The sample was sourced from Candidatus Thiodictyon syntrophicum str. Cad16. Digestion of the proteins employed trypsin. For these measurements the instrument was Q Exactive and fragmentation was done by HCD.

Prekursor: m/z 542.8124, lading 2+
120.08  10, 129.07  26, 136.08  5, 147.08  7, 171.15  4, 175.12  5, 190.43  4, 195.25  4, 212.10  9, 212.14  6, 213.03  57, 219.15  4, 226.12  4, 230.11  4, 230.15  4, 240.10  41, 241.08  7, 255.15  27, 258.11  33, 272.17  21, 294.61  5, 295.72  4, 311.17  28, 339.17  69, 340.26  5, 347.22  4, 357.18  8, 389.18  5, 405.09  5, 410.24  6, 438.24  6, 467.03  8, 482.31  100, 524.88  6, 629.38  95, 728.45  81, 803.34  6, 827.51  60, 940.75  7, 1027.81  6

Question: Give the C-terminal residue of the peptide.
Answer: That is arginine (R).

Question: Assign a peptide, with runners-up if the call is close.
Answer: EQVVFPLPR
Confidence in the match: 99%

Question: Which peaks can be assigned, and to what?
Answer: 175.12 (y(1)), 272.17 (y(2)), 482.31 (y(4)), 629.38 (y(5)), 728.45 (y(6)), 827.51 (y(7)), 258.11 (b(2)), 357.18 (b(3)), 255.15 (y(2)-17), 240.10 (b(2)-18), 241.08 (b(2)-17), 339.17 (b(3)-18), 438.24 (b(4)-18), 230.11 (a(2)), 120.08 (Imm-F)

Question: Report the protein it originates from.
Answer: 4-hydroxy-3-methylbut-2-enyl diphosphate reductase (ispH, A0A2K8U3C3), residues 298 to 306.

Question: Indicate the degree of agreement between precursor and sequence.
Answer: Theoretical m/z 542.8111; mass error +2.4 ppm.

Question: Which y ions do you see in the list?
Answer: y1, y2, y4, y5, y6 and y7.